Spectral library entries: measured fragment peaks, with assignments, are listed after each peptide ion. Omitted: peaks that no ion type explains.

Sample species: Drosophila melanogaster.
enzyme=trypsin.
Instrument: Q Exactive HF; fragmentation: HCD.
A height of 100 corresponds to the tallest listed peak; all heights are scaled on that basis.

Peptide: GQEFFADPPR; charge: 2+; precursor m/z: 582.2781
84.045 2 imm(E-H2O)
101.071 2 imm(Q)
120.081 14 imm(F)
158.094 1 a2
169.061 22 b2-NH3
175.119 22 y1
186.088 25 b2
249.125 2 EF-CO internal
277.118 2 EF internal
298.103 6 b3-NH3
315.130 13 b3
351.213 5 y3-H2O
352.199 3 y3-NH3
369.225 100 y3
555.287 7 y5
702.363 13 y6
849.420 7 y7
978.469 7 y8
Reliability: very strong

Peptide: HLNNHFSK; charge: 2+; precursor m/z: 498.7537
84.081 15 imm(K-NH3)
86.097 2 imm(L/I)
110.072 100 imm(H)
120.081 27 imm(F)
129.102 17 y1-H2O
130.086 7 y1-NH3
147.113 13 y1
216.135 10 y2-H2O
223.155 40 a2
234.145 26 y2
251.150 34 b2
285.134 2 HF internal
308.651 21 b5^2+
347.183 5 b3-H2O
363.200 2 y3-H2O
366.150 9 NNH internal
381.214 10 y3
382.181 2 b6^2+
416.698 2 b7-H2O^2+
417.190 3 b7-NH3^2+
425.700 8 b7^2+
451.241 5 a4
479.236 15 b4
489.746 7 p-H2O^2+
490.245 9 p-NH3^2+
513.221 6 NNHF internal
518.271 3 y4
588.298 9 a5
599.269 3 b5-NH3
616.294 23 b5
728.342 2 y6-H2O
729.330 8 y6-NH3
735.368 3 a6
746.358 20 y6
763.362 5 b6
841.426 1 y7-H2O
842.408 2 y7-NH3
859.440 13 y7
Reliability: very strong